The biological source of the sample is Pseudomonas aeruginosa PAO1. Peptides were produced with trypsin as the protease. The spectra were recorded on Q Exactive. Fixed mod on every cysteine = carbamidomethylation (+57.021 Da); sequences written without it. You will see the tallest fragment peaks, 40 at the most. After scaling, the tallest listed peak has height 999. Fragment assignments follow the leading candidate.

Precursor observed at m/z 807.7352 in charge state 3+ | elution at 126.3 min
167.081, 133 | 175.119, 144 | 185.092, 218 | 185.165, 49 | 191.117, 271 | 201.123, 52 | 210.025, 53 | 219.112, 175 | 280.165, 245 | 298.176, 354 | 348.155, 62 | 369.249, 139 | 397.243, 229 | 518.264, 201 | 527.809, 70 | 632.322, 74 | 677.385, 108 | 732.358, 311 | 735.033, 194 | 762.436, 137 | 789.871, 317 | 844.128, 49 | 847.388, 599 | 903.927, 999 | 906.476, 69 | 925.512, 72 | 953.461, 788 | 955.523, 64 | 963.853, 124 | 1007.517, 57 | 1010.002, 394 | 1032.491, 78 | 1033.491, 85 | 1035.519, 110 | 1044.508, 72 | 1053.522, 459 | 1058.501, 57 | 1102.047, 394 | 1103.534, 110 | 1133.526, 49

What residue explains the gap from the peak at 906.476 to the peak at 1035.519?
Spacing 129.043 -> glutamate (E), residue mass 129.043.

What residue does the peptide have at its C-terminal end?
R, arginine.

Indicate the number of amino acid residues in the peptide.
It contains 21 residues.

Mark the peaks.
175.119 y1, 906.476 y7, 1035.519 y8, 518.264 y8²⁺, 632.322 y10²⁺, 732.358 y12²⁺, 789.871 y13²⁺, 847.388 y14²⁺, 903.927 y15²⁺, 953.461 y16²⁺, 1010.002 y17²⁺, 1053.522 y18²⁺, 1102.047 y19²⁺, 735.033 y19³⁺, 219.112 b2, 1133.526 y9-NH3, 1044.508 y18-H2O²⁺, 191.117 a2, 167.081 internal PS-H2O, 185.092 internal PS, 201.123 internal SL, 280.165 internal PSL-H2O, 298.176 internal PSL, 397.243 internal PSLV

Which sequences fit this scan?
1. FAPSLVIDDAEIDEGLERFER | 99%